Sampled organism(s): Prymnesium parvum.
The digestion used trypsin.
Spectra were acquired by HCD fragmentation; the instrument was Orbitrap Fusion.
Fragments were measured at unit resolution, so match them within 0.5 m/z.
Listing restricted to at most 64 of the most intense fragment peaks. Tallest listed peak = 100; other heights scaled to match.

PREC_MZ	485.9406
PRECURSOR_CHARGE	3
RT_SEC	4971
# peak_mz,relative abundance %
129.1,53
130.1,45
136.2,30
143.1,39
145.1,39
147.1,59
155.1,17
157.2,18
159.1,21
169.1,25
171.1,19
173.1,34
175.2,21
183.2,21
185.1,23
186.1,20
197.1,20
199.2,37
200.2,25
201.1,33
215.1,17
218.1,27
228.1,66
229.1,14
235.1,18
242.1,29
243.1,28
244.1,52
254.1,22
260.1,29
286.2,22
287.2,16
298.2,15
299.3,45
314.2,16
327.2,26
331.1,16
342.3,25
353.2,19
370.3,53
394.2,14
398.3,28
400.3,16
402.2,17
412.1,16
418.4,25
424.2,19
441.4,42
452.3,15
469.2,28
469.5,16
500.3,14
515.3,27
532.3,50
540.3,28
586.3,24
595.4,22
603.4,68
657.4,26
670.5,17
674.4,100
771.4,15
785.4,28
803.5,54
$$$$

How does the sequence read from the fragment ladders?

A neutral mass of 1454.800 Da follows from the precursor at m/z 485.9406 with charge 3+.

Start at 19.018 (water plus a proton) and follow the y series from the C-terminus:
y1 147.1: +128.1 = K/Q
y2 260.1: +113.0 = L/I
y? 532.3: +272.2 = a stretch of undetermined residues
y? 603.4: +71.1 = A
y? 674.4: +71.0 = A
y? 803.5: +129.1 = E
Between the last y ion and the whole peptide (MH+): 652.3 = a stretch of undetermined residues

b ions read from the N-terminal end; the starting point is a proton (1.007):
b2 143.1: +142.1 = a gap consistent with A + A
b3 242.1: +99.0 = V
b4 370.3: +128.2 = K/Q
b5 469.2: +98.9 = V
b6 540.3: +71.1 = A

The complement of y 803.5 lies 113.0 from b 540.3: L/I

Result: <142.1>V(K/Q)VALEAA<272.2>L(K/Q), incomplete where a mass is shown. Mass does not tell L from I, so L stands for either.

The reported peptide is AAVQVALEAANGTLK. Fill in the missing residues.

Gap 142.1 -> AA (142.074)
Gap 272.2 -> NGT (272.112)
Calculated mass 1454.809 Da; observed 1454.800 Da.

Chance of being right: 0.99
Assigned peaks: y1-H2O = 129.1, b2 = 143.1, y1 = 147.1, b3 = 242.1, y2 = 260.1, b7++ = 327.2, a4 = 342.3, b4-NH3 = 353.2, b4 = 370.3, y4-H2O = 400.3, y8++ = 402.2, y4 or b9-H2O++ = 418.4, b5-NH3 = 452.3, b5 = 469.2, y5-NH3 = 515.3, y5 = 532.3, b6 = 540.3, y6-NH3 = 586.3, y6 = 603.4, y13++ or y7-NH3 = 657.4, y7 = 674.4, y8 = 803.5